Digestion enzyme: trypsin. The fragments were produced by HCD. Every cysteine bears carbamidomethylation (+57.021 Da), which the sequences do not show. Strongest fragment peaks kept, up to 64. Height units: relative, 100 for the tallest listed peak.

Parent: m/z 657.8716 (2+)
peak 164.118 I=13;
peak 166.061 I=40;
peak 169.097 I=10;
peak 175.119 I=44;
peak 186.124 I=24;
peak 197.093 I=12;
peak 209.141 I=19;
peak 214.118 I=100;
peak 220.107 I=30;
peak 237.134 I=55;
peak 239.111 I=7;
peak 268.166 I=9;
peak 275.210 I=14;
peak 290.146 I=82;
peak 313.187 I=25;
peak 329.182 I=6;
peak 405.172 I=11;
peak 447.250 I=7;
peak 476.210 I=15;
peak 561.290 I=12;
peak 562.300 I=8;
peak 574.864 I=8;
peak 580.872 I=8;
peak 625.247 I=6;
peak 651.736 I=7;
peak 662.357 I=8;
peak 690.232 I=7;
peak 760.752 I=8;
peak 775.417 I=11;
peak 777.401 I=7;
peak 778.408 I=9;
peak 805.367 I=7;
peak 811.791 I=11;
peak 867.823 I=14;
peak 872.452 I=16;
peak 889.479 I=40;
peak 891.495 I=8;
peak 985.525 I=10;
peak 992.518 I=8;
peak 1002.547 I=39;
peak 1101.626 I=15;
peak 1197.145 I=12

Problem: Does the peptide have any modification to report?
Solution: The answer is no.

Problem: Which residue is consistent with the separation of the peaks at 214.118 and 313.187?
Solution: A difference of 99.069 is observed; it matches valine (V), residue mass 99.068.

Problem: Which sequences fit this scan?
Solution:
1) VNVLNTLNGDKK (0.99)

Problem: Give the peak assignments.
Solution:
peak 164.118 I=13 [?];
peak 166.061 I=40 [?];
peak 169.097 I=10 [?];
peak 175.119 I=44 [?];
peak 186.124 I=24 [a2];
peak 197.093 I=12 [b2-NH3];
peak 209.141 I=19 [?];
peak 214.118 I=100 [b2];
peak 220.107 I=30 [?];
peak 237.134 I=55 [?];
peak 239.111 I=7 [?];
peak 268.166 I=9 [?];
peak 275.210 I=14 [y2];
peak 290.146 I=82 [?];
peak 313.187 I=25 [b3];
peak 329.182 I=6 [y6-NH3++];
peak 405.172 I=11 [?];
peak 447.250 I=7 [y4];
peak 476.210 I=15 [?];
peak 561.290 I=12 [y5];
peak 562.300 I=8 [?];
peak 574.864 I=8 [?];
peak 580.872 I=8 [?];
peak 625.247 I=6 [?];
peak 651.736 I=7 [?];
peak 662.357 I=8 [?];
peak 690.232 I=7 [?];
peak 760.752 I=8 [?];
peak 775.417 I=11 [y7];
peak 777.401 I=7 [?];
peak 778.408 I=9 [?];
peak 805.367 I=7 [?];
peak 811.791 I=11 [?];
peak 867.823 I=14 [?];
peak 872.452 I=16 [y8-NH3];
peak 889.479 I=40 [y8];
peak 891.495 I=8 [?];
peak 985.525 I=10 [y9-NH3];
peak 992.518 I=8 [?];
peak 1002.547 I=39 [y9];
peak 1101.626 I=15 [y10];
peak 1197.145 I=12 [?]

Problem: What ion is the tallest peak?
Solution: The ion observed at m/z 214.118 is b2. It represents the first 2 residues (VN), charge 1+.

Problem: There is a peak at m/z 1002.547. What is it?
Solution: Peak m/z 1002.547 -> y9: the last 9 residues (LNTLNGDKK), charge 1+.

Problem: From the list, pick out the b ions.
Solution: b2 and b3.

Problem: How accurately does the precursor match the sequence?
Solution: Taking 657.8724 as the calculated m/z, the error equals -1.3 ppm.